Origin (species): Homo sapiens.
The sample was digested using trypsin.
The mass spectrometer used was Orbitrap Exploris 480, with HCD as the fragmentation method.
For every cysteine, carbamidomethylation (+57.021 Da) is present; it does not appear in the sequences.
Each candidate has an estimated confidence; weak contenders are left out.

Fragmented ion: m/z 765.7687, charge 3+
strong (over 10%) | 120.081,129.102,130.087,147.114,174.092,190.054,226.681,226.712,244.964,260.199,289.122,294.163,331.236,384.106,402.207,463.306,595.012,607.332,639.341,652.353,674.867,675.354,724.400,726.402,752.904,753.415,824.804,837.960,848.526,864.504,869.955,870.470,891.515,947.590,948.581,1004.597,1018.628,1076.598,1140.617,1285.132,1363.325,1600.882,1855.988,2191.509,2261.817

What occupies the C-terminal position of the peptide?
Lysine (K)

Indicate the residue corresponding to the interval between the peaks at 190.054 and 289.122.
The distance between the peaks is 99.068, which fits the residue mass of valine (V), 99.068.

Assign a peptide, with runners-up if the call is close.
[Acetyl]-M[Oxidation]VLLHVLFEHAVGYALLALK [firm, 99%]

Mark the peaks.
120.08,immonium F
129.10,y1-H2O
130.09,y1-NH3
147.11,y1
190.05,b1
260.20,y2
289.12,b2
331.24,y3
402.21,b3
463.31,int(VLLH)
639.34,b10²⁺
652.35,b5
674.87,b11²⁺
724.40,b12²⁺
752.90,b13²⁺
848.53,y8
864.50,b7
869.96,b15²⁺
947.59,y9
1018.63,y10
1140.62,b9